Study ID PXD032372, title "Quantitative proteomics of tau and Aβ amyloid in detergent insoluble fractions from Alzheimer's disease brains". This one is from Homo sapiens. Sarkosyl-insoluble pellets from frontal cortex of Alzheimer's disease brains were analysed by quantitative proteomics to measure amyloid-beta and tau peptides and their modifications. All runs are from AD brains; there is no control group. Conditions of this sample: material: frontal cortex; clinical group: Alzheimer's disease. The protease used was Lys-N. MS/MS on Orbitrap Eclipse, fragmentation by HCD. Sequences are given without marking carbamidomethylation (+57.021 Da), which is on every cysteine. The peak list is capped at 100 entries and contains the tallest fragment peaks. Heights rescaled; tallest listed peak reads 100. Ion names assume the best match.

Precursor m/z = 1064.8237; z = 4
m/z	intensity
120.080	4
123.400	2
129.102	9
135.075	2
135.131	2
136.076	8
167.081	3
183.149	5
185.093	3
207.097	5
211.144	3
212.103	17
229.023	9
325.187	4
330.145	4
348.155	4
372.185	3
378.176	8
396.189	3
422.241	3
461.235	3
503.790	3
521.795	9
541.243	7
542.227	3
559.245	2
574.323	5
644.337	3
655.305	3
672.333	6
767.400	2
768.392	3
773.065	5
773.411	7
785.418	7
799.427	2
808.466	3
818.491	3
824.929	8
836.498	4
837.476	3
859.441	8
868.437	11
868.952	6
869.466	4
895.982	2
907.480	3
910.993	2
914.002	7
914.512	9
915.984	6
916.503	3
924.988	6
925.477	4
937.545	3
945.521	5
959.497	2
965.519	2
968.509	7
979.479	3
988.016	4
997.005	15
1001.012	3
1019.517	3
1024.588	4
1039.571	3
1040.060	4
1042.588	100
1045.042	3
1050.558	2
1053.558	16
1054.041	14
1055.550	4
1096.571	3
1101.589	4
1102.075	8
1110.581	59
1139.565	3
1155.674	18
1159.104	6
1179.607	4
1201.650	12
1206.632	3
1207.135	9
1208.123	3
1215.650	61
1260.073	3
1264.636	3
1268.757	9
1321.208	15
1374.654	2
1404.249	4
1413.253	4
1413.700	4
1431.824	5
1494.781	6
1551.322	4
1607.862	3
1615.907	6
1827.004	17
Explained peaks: 207.10 y2+, 945.52 y9+, 1042.59 y10+, 521.80 y10++, 1155.67 y11+, 1268.76 y12+, 1431.82 y13+, 1615.91 y15+, 808.47 y15++, 1827.00 y17+, 914.00 y17++, 799.43 b7+, 768.39 b14++, 824.93 b15++, 868.44 b16++, 924.99 b17++, 968.51 b18++, 997.01 b19++, 1053.56 b20++, 1110.58 b21++, 1159.10 b22++, 773.07 b22+++, 1215.65 b23++, 1321.21 b25++, 1413.25 b27++, 1494.78 b28++, 1551.32 b29++, 1607.86 b30++, 1024.59 y10-H2O+, 859.44 b16-H2O++, 915.98 b17-H2O++, 959.50 b18-H2O++, 988.02 b19-H2O++, 1045.04 b20-NH3++, 1101.59 b21-H2O++, 1102.08 b21-NH3++, 1206.63 b23-H2O++, 1207.14 b23-NH3++, 1404.25 b27-H2O++, 167.08 int PS-H2O, 183.15 int PL-CO, 185.09 int PS, 211.14 int PL, 212.10 int NP, 325.19 int LNP, 330.15 int PSY-H2O, 348.16 int PSY, 372.19 int SGLN, 396.19 int PNPS, 422.24 int NPLP, 574.32 int PSYLL, 672.33 int PNPSYL, 120.08 F immonium, 136.08 Y immonium
Hits:
#1 KLLEGEETRFSTSGLSISGLNPLPNPSYLLPPRILSATTS (0.90)
Monoisotopic mass: 4255.2740 Da
Explained intensity: 74%
Backbone bonds with an ion: 18 of 39
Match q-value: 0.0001
Organism: Homo sapiens
Observed mass: 4255.266 Da